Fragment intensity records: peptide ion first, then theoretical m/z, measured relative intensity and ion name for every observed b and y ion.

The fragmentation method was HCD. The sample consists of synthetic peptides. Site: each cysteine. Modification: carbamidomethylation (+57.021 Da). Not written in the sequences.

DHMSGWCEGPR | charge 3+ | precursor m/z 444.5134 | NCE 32
[136.589,0.030] y2 2+ | [165.100,0.010] y3 2+ | [175.119,0.380] y1 | [253.093,0.550] b2 | [272.172,0.120] y2 |
[309.637,0.090] y5 2+ | [329.193,0.970] y3 | [357.637,0.050] b6 2+ | [384.134,0.300] b3 | [458.236,1.000] y4 |
[471.166,0.080] b4 | [528.187,0.320] b5 | [618.266,0.670] y5 | [714.266,0.130] b6 | [874.297,0.020] b7

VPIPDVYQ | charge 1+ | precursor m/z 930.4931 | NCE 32
[147.076,0.120] y1 | [197.128,0.300] b2 | [310.140,0.420] y2 | [310.213,0.170] b3 | [407.265,0.060] b4 |
[409.208,0.070] y3 | [522.292,0.240] b5 | [621.288,1.000] y5 | [734.372,0.060] y6 | [784.424,0.070] b7 |
[831.425,0.090] y7

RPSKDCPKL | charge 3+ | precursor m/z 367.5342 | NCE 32
[132.102,0.550] y1 | [254.161,0.620] b2 | [260.197,0.270] y2 | [292.661,0.190] b5 2+ | [341.193,0.700] b3 |
[357.250,0.380] y3 | [372.677,0.350] b6 2+ | [421.203,0.250] b7 2+ | [469.288,0.300] b4 | [485.250,0.250] b8 2+ |
[584.315,1.000] b5 | [632.307,0.180] y5 | [744.346,0.280] b6

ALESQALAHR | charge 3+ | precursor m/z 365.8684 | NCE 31
[156.593,0.020] y2 2+ | [175.119,0.480] y1 | [185.128,0.270] b2 | [192.111,0.020] y3 2+ | [248.653,0.020] y4 2+ |
[284.172,0.020] y5 2+ | [312.178,0.360] y2 | [314.171,0.040] b3 | [383.215,0.990] y3 | [391.717,0.140] y7 2+ |
[456.238,0.060] y8 2+ | [496.299,0.680] y4 | [512.780,0.010] y9 2+ | [529.262,0.040] b5 | [567.336,1.000] y5 |
[600.299,0.010] b6 | [695.395,0.220] y6 | [782.427,0.220] y7 | [911.469,0.020] y8